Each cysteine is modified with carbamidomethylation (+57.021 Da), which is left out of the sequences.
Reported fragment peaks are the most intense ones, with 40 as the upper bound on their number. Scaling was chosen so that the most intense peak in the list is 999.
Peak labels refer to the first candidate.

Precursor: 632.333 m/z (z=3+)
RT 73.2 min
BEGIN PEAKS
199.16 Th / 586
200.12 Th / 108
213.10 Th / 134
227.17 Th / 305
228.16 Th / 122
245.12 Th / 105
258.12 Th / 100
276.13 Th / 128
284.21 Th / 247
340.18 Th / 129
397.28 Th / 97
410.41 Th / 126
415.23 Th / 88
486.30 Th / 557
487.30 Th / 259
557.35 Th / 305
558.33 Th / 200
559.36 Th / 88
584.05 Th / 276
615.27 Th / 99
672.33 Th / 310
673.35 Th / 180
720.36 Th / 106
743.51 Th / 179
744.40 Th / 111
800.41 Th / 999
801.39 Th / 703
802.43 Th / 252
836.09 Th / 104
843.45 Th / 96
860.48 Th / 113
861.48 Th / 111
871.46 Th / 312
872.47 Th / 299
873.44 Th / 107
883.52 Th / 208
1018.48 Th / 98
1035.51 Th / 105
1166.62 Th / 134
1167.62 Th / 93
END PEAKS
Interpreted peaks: 199.16 [a2] | 227.17 [b2] | 258.12 [y2-H2O] | 276.13 [y2] | 397.28 [b4-H2O] | 415.23 [b4] | 486.30 [y4] | 557.35 [y5] | 672.33 [y6] | 673.35 [y6 isotope] | 743.51 [y7] | 744.40 [y7 isotope] | 800.41 [y8] | 843.45 [b8-H2O] | 871.46 [y9]
Match: LLSTLFAN[+0.9840]YAGADAPIEK - 0.50
Neutral mass: 1893.977 Da

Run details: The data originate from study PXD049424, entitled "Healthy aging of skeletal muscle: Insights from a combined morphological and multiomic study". The analysed material came from Homo sapiens. The proteins were cleaved with trypsin. The peptide ions were fragmented by HCD; the mass spectrometer was Orbitrap Fusion Lumos. MS2 resolution: low (0.5 m/z tolerance).